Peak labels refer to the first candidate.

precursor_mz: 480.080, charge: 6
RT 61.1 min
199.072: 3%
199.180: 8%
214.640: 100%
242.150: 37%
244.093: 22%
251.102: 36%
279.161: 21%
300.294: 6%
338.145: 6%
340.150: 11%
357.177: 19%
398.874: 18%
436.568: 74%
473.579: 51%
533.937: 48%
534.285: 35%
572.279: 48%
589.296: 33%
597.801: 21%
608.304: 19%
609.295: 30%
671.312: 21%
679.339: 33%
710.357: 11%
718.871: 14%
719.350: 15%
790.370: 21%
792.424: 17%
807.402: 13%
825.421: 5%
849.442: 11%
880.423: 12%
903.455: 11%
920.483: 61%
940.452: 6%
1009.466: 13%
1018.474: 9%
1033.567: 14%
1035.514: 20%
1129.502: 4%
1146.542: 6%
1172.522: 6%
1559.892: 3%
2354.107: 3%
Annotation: 214.640 -> y3²⁺; 242.150 -> b2; 244.093 -> QD internal; 279.161 -> y4²⁺; 338.145 -> HEA internal; 340.150 -> b3-NH3; 357.177 -> b3; 398.874 -> y9³⁺; 436.568 -> y10³⁺; 533.937 -> y12³⁺; 572.279 -> y13³⁺; 589.296 -> y9-NH3²⁺; 710.357 -> y11-NH3²⁺; 718.871 -> y11²⁺; 719.350 -> y17³⁺; 849.442 -> b7; 903.455 -> b8-NH3; 920.483 -> b8; 940.452 -> b16-NH3²⁺; 1033.567 -> b9
Candidates, best first: {"LQDLLHEALQDYELSQRHEEPRR": "99%"}
Elemental formula: C123H195N39O41 | Calculated mass: 2874.4373 Da | Intensity explained: 59% | Backbone bonds with an ion: 13 of 22 | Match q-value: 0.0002 | Taxon: Mus musculus | Residues whose order the peaks leave open: L1-Q2, L4-H6, S15-E19, P21-R23

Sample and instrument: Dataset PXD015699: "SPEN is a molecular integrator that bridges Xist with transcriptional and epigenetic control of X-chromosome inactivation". This sample is of Mus musculus origin. Nuclear extracts from 50 million cells, sonication and Benzonase digestion, overnight GFP-trap magnetic agarose immunoprecipitation, five washes. The sample: material: nuclear extract; extract: GFP-trap immunoprecipitate. The sample was digested using trypsin. Instrument: Q Exactive HF-X, HCD.